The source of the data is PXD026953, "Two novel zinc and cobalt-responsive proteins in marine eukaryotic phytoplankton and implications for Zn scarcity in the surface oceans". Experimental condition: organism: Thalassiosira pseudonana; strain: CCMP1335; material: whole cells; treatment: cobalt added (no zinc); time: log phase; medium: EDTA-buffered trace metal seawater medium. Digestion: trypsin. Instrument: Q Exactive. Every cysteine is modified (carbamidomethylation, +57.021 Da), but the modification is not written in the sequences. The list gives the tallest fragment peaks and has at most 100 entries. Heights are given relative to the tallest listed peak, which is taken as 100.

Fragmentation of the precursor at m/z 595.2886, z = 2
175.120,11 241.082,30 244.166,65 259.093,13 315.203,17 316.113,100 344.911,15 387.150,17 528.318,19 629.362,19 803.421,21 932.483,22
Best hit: [Acetyl]-SEGASSTAAAAPK 99%
Modifications: acetylation on the N-terminus | Formula: C48H80N14O21 | Theoretical neutral mass: 1188.5622 Da | Mass error: +0.3 ppm | Matched intensity: 86% | Bonds covered: 7 of 12 | From protein: Rab-like rab-type small G protein (THAPSDRAFT_3582, B8BY70) | Location: 2-14
Assigned peaks: {"241.08": "b2-H2O", "244.17": "y2", "259.09": "b2", "315.20": "y3", "316.11": "b3", "387.15": "b4", "528.32": "y6", "629.36": "y7", "803.42": "y9"}